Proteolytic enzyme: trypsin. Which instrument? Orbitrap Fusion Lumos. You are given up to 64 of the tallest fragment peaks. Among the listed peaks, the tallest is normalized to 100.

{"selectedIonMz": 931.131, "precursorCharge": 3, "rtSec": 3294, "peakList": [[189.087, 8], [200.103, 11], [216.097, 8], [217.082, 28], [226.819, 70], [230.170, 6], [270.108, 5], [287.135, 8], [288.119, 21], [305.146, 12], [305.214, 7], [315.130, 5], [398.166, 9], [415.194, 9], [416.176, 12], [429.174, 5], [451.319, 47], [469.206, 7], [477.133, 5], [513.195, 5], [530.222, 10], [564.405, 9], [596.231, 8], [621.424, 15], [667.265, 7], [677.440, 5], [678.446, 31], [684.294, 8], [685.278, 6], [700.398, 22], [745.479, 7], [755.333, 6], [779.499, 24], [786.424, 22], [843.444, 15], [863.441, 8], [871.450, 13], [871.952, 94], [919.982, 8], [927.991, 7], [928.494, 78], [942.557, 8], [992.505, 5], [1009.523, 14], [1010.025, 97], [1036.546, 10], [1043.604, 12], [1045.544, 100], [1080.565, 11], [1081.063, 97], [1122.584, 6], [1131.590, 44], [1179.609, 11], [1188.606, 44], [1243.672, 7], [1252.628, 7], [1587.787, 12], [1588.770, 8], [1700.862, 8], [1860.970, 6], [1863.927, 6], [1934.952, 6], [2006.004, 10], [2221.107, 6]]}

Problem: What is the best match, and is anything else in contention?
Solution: TDAQNTAAYIGNGDRAETYTGGLK[TMTpro] (0.99)

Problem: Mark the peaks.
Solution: y(1) (451.319) | y(2) (564.405) | y(3) (621.424) | y(4) (678.446) | y(5) (779.499) | y(6) (942.557) | y(7) (1043.604) | y(9) (1243.672) | y(10)++ (700.398) | y(12)++ (786.424) | y(13)++ (843.444) | y(14)++ (871.952) | y(15)++ (928.494) | y(16)++ (1010.025) | y(17)++ (1045.544) | y(18)++ (1081.063) | y(19)++ (1131.590) | y(20)++ (1188.606) | y(21)++ (1252.628) | b(2) (217.082) | b(3) (288.119) | b(4) (416.176) | b(5) (530.222) | y(14)-NH3++ (863.441) | y(15)-NH3++ (919.982) | y(17)-H2O++ (1036.546) | y(19)-H2O++ (1122.584) | y(20)-H2O++ (1179.609) | b(3)-H2O (270.108) | b(4)-H2O (398.166) | b(5)-NH3 (513.195) | b(7)-H2O (684.294) | b(7)-NH3 (685.278) | b(8)-H2O (755.333) | a(2) (189.087) | internal AQ (200.103) | internal NT (216.097) | internal NTA (287.135) | internal DAQ (315.130) | internal AQNT (415.194) | internal DAQN (429.174) | cleaved tag (305.214)

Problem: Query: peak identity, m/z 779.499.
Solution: What appears at m/z 779.499 is y(5), namely the last 5 residues (TGGLK), charge 1+.

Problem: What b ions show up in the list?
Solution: b2, b3, b4 and b5.